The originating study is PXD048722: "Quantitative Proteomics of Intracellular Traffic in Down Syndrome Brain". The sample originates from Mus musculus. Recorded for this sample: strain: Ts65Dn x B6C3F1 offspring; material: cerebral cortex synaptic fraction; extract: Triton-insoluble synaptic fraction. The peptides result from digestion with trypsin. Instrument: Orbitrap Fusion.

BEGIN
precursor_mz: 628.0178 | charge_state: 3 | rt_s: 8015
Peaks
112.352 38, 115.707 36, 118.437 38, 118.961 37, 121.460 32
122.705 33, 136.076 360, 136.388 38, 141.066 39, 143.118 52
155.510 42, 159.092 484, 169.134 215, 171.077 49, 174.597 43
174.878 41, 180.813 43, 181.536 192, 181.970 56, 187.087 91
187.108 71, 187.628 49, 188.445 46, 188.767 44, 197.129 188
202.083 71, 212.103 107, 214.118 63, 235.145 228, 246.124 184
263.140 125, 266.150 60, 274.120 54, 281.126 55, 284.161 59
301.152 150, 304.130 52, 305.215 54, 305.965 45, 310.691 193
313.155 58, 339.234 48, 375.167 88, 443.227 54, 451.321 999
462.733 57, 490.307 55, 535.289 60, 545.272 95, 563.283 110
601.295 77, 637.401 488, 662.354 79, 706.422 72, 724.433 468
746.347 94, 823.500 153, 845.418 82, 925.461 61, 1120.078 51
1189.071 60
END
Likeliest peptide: VYGTAAVNSPVVSWK[TMTpro], probability 0.99
Modifications: a TMTpro tag on K15 | Elemental formula: C81[13C]7H137N19[15N]2O24 | Mass error: -0.3 ppm | Explained intensity: 72% | Cleavages seen: 7 of 14 | Source protein: Catenin alpha-2 (Ctnna2, Q61301) | Location: 893-907 | Residues the ladder does not order: V1-Y2, G3-A6, N8-V11
Peak annotations:
m/z 451.321: y1
m/z 637.401: y2
m/z 724.433: y3
m/z 823.500: y4
m/z 263.140: b2
m/z 563.283: b6
m/z 662.354: b7
m/z 310.691: y2-NH3++
m/z 706.422: y3-H2O
m/z 545.272: b6-H2O
m/z 845.418: b9-H2O
m/z 235.145: a2
m/z 535.289: a6
m/z 169.134: internal-PV-CO
m/z 187.108: internal-VS
m/z 197.129: internal-PV
m/z 202.083: internal-NS
m/z 214.118: internal-VN
m/z 246.124: internal-SW-CO
m/z 266.150: internal-SPV-H2O
m/z 274.120: internal-SW
m/z 284.161: internal-SPV
m/z 301.152: internal-VNS
m/z 136.076: immonium Y
m/z 159.092: immonium W
m/z 305.215: intact tag